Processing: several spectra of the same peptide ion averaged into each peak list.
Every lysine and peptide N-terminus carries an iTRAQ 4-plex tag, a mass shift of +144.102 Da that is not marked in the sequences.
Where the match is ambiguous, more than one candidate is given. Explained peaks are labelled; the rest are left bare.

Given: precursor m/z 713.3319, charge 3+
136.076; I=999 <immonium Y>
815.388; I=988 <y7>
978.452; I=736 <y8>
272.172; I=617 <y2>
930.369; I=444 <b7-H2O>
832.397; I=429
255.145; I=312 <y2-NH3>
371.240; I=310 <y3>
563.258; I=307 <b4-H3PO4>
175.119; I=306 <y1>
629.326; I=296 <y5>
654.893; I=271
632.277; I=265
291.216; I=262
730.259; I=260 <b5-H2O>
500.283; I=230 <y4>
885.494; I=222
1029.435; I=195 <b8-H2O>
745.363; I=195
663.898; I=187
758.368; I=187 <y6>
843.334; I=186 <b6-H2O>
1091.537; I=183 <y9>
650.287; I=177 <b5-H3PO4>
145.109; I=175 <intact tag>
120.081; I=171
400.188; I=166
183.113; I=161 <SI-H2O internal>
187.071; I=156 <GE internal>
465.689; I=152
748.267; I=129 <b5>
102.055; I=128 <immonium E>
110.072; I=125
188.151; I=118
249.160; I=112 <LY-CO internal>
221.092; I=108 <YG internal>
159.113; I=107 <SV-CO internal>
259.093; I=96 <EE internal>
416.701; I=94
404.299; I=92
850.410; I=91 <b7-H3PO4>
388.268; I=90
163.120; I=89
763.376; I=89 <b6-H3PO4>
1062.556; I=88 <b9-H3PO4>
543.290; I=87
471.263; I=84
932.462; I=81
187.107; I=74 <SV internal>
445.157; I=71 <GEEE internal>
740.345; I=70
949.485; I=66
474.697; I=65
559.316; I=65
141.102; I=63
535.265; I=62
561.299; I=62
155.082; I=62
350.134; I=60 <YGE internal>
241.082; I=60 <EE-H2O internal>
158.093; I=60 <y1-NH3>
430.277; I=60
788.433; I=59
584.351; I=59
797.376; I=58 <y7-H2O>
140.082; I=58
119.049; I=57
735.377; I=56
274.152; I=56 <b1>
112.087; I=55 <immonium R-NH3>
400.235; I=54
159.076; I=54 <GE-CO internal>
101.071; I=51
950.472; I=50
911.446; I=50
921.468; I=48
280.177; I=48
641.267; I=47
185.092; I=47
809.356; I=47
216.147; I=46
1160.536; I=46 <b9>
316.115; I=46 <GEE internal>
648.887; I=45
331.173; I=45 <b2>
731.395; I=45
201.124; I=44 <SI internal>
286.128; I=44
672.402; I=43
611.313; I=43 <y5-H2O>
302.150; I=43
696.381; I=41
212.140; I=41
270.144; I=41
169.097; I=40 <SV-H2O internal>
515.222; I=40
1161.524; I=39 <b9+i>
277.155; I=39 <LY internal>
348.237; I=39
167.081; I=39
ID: EGS[+79.9663]YSISVLYGEEEVPR [98%]
Modifications: phosphorylation on S3
Chemical formula: C88[13C]3H141N21[15N]O35P
Cleavages seen: 12 of 16
Protein: Filamin-A (Flna, Q8BTM8)
Residues: 1516-1532
Organism: Mus musculus

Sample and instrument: This one is from Mus musculus. Fragment ions were generated by HCD.